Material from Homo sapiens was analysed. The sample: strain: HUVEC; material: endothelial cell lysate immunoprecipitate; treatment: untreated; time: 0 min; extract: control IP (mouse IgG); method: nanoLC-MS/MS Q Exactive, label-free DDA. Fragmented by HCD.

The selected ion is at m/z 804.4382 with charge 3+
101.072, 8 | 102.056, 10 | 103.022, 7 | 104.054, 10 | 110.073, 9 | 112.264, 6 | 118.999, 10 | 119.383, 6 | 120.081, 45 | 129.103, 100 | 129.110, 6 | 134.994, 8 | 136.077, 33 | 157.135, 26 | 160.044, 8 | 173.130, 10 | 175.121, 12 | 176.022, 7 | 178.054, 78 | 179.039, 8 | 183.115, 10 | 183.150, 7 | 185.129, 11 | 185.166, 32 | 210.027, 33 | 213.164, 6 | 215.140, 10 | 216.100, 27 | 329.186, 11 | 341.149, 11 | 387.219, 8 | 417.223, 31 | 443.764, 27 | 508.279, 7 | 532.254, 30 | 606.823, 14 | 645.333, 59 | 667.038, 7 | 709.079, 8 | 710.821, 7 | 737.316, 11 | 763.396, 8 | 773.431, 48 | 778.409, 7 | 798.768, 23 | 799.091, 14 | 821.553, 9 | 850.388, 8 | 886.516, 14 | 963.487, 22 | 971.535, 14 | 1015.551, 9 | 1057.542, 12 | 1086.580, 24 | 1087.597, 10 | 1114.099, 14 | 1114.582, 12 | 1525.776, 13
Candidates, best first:
1. ALIDALRDNETLAELKIDNQR (99%)
Share of listed intensity explained: 39% | Backbone bonds with an ion: 11 of 20 | Measured neutral mass: 2410.293 Da | Stretches of unproven order: A1-L2, D4-T11, N19-Q20
Fragment ions: y5 at 645.333, y6 at 773.431, y3 at 417.223, y4 at 532.254, y7++ at 443.764, a2 at 157.135, y9 at 1086.580, precursor-NH3+++ at 798.768, y19++ at 1114.099, y7 at 886.516, b11++ at 606.823, b14 at 1525.776, y18++ at 1057.542, y1 at 175.121, b2 at 185.129, imm. E at 102.056, y8 at 1015.551, imm. Q at 101.072, y6++ at 387.219, b14++ at 763.396, y8++ at 508.279